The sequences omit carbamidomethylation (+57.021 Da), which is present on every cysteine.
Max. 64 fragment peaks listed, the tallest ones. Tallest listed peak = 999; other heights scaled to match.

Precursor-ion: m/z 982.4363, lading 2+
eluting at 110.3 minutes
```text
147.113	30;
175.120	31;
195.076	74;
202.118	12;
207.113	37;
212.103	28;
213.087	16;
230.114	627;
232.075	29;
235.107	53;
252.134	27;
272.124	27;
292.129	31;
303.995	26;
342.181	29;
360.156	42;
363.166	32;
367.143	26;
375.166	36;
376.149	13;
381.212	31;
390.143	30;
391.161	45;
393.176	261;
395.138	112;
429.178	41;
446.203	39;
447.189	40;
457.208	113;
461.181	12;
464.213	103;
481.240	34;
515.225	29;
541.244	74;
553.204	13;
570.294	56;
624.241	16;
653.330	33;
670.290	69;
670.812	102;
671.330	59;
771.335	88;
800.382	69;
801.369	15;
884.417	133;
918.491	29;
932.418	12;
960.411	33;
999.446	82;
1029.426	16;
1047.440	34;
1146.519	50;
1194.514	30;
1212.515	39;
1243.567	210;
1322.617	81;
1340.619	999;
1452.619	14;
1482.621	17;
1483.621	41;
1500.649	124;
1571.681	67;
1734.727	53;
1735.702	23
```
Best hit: TQYACPPFDLTECSFK
Match confidence: firm, 99%
Chemical formula: C87H126N20O28S2; Precursor error: +4.5 ppm; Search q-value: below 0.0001; Protein: Cation-independent mannose-6-phosphate receptor (IGF2R, P11717); Location: 1357-1372; Taxon: Homo sapiens; Observed mass: 1962.858 Da
Identified fragments: 147.113 (y1+); 202.118 (a2+); 207.113 (int. YA-CO); 212.103 (b2-H2O+); 213.087 (b2-NH3+); 230.114 (b2+); 232.075 (int. AC); 235.107 (int. YA); 292.129 (int. QY); 342.181 (int. PPF); 360.156 (int. PFD); 363.166 (int. QYA); 375.166 (b3-H2O+); 376.149 (b3-NH3+); 381.212 (y3+); 393.176 (b3+); 395.138 (int. YAC); 446.203 (b4-H2O+); 447.189 (b4-NH3+); 457.208 (int. PPFD); 464.213 (b4+); 541.244 (y4+); 570.294 (int. PPFDL); 624.241 (b5+); 670.290 (y5+); 670.812 (y11++); 771.335 (y6+); 884.417 (y7+); 999.446 (y8+); 1146.519 (y9+); 1243.567 (y10+); 1322.617 (y11-H2O+); 1340.619 (y11+); 1483.621 (y12-NH3+); 1500.649 (y12+); 1571.681 (y13+)

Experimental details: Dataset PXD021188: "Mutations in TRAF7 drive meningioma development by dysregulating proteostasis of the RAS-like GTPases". Biological source: Homo sapiens. Conditions of this sample: material: primary meningeal cells; extract: tryptic digest, total proteome. The peptides come from proteins digested with trypsin. Acquisition instrument: Q Exactive HF.